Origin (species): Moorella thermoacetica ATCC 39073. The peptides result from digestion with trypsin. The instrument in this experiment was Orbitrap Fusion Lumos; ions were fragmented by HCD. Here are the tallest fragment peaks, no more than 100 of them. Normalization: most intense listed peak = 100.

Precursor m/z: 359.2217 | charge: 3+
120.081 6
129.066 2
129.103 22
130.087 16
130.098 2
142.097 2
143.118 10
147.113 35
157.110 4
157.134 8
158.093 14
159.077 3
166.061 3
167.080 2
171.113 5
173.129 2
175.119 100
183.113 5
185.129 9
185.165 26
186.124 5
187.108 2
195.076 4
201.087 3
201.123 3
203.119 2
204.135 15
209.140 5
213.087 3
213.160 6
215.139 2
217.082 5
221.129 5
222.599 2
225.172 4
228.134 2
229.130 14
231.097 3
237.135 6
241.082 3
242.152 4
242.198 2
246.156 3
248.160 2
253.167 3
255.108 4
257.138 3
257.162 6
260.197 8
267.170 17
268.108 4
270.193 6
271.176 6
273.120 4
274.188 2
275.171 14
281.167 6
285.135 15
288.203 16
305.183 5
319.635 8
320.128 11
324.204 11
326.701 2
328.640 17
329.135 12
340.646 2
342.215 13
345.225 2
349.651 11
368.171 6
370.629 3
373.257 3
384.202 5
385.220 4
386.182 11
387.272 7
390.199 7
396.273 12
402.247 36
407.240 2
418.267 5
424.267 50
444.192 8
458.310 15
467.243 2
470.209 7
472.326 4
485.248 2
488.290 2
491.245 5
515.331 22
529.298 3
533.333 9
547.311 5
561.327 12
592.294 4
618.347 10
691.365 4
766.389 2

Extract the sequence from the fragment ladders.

The precursor, m/z 359.2217 with charge state 3+, has neutral mass 1074.643 Da.

y ions, from the C-terminus, starting at water plus a proton (19.018):
y1 175.119: +156.101 = R
y2 274.188: +99.069 = V
y3 345.225: +71.037 = A
y4 402.247: +57.022 = G
y5 515.331: +113.084 = L/I
MH+ minus the last y ion: 560.32 = a gap, left open

Reading the b ions from the N-terminus, with a proton (1.007) as the start:
b2 270.193: +269.186 = perhaps L/I + R (order unknown)
b4 424.267: +154.074 = perhaps G + P (order unknown)
b5 561.327: +137.060 = H

The steps fix [269.186 Da][154.074 Da]HLGAVR, where a mass stands for residues that they leave open. L stands for leucine or isoleucine, which have the same mass.

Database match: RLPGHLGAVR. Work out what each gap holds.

RL weighs 269.185, for the gap of 269.186.
PG weighs 154.074, for the gap of 154.074.
Peptide mass: 1074.641 Da (calculated).

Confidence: high, 99%
Peaks accounted for: y1-H2O (157.11); y1-NH3 (158.09); y1 (175.12); int. GAV (228.13); int. LGA (242.15); a2 (242.20); b2-NH3 (253.17); y2-NH3 (257.16); b2 (270.19); y2 (274.19); b5²⁺ (281.17); y6²⁺ (326.70); y3 (345.23); y4-NH3 (385.22); a4 (396.27); y4 (402.25); b4-NH3 (407.24); b4 (424.27); y5 (515.33); a5 (533.33); b5 (561.33)